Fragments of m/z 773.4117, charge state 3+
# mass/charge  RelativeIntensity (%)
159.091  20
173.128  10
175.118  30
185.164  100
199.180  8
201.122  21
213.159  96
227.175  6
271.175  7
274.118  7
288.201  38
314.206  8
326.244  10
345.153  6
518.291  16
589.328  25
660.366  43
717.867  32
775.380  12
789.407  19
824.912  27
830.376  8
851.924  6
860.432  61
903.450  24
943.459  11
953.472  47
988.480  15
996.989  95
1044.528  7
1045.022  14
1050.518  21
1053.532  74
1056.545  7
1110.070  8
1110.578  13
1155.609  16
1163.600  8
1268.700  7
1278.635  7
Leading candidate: VLLSWAVDRDIFNEAATELR
Match confidence: 99%
Modifications: none | Matched intensity: 97% | Bonds covered: 18 of 19 | Organism: Phaeodactylum tricornutum
Ions assigned: 159.091 is imm. W, 173.128 is internal-LS-CO, 175.118 is y1+, 185.164 is a2+, 199.180 is internal-LL-CO, 201.122 is internal-LS, 213.159 is b2+, 227.175 is internal-LL, 271.175 is y2-NH3+, 274.118 is internal-SW, 288.201 is y2+, 314.206 is internal-LLS, 326.244 is b3+, 345.153 is internal-SWA, 518.291 is y4+, 589.328 is y5+, 660.366 is y6+, 717.867 is y12++, 775.380 is y13++, 789.407 is y7+, 824.912 is y14++, 851.924 is y15-NH3++, 860.432 is y15++, 903.450 is y8+, 953.472 is y16++, 988.480 is y17-NH3++, 996.989 is y17++, 1044.528 is y18-H2O++, 1045.022 is y18-NH3++, 1050.518 is y9+, 1053.532 is y18++, 1110.070 is y19++, 1110.578 is y19++ isotope, 1155.609 is b10+, 1163.600 is y10+, 1268.700 is b11+, 1278.635 is y11+

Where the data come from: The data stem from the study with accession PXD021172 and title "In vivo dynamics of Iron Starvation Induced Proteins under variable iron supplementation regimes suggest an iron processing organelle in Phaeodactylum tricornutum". The sample derives from Phaeodactylum tricornutum. The digesting enzyme was trypsin. Data were collected on Q Exactive Plus.